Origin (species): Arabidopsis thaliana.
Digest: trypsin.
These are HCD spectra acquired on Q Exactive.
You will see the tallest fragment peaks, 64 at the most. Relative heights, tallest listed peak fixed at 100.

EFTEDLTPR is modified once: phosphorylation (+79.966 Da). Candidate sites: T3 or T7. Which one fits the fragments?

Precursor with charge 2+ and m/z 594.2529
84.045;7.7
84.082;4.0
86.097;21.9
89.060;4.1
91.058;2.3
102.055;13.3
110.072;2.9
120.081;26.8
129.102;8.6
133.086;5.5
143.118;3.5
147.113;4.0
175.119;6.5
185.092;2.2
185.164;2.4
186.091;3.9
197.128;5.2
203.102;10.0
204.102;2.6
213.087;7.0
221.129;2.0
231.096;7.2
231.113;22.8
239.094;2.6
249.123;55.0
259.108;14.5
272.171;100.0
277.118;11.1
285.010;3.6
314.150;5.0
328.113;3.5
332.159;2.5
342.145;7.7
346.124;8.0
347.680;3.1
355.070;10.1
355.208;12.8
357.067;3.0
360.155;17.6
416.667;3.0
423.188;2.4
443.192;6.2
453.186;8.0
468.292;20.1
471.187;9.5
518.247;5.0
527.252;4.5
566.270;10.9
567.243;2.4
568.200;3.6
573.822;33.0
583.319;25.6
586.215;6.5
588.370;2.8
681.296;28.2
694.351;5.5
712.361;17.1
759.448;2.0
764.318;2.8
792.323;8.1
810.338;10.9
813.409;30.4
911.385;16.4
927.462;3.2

It is T7, and not T3, that fits y4 at 566.270, y5 at 681.296 and y6 at 810.338. The modification resides on T7; written in full, EFTEDLT(ph)PR.

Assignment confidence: 99%
Fragment assignments:
imm E-H2O 84.045
imm L/I 86.097
a1 102.055
imm F 120.081
y1 175.119
int. TE-CO 203.102
int. TE-H2O 213.087
int. TE 231.096
a2 249.123
b2-H2O 259.108
y2 272.171
b2 277.118
int. TED-H2O 328.113
int. TED 346.124
y3-H3PO4 355.208
b3-H2O 360.155
y3 453.186
y4-H3PO4 468.292
y4 566.270
y5-H3PO4 583.319
y5 681.296
y6-H3PO4 712.361
y6-H2O 792.323
y6 810.338
y7-H3PO4 813.409
y7 911.385